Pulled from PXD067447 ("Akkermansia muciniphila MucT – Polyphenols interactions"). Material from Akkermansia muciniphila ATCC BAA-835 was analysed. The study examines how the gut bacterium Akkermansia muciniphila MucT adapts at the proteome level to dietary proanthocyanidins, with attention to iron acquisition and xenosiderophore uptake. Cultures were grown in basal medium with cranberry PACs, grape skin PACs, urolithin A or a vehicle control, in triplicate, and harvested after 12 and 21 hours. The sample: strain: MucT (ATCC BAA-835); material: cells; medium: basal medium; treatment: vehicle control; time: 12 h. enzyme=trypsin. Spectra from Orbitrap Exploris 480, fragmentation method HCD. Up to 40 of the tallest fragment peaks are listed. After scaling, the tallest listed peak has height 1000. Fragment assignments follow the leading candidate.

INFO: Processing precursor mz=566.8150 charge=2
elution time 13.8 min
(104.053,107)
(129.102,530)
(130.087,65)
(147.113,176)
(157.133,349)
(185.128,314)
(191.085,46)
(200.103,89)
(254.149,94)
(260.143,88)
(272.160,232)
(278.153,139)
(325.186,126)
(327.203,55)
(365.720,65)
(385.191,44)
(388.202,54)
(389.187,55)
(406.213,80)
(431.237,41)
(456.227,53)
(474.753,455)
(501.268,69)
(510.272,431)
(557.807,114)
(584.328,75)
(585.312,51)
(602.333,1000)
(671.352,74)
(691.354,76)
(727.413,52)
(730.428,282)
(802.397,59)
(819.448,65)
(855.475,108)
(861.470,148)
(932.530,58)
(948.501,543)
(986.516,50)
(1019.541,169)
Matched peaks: y1 147.113 | y2 278.153 | y3 406.213 | y5 602.333 | y6 730.428 | y6^2 365.720 | y7 861.470 | y7^2 431.237 | y8 948.501 | y8^2 474.753 | y9 1019.541 | y9^2 510.272 | b2 185.128 | b3 272.160 | b7 727.413 | b8 855.475 | b9 986.516 | y1-H2O 129.102 | y1-NH3 130.087 | y2-H2O 260.143 | y3-H2O 388.202 | y3-NH3 389.187 | y5-NH3 585.312 | y9-H2O^2 501.268 | b3-H2O 254.149 | b4-H2O 385.191 | a2 157.133 | parent-H2O^2 557.807 | int PVQ 325.186 | int PVQM 456.227 | Imm-M 104.053
Candidates:
#1 LASMKPVQMK (prob. 99%)
Modifications: none; Chemical formula: C49H89N13O13S2; Bonds covered: 8 of 9; From protein: Enterotoxin (Amuc_0216, B2UMB0); Protein positions: 156-165; Species: Akkermansia muciniphila; Measured neutral mass: 1131.615 Da; Residues whose order the peaks leave open: P6-V7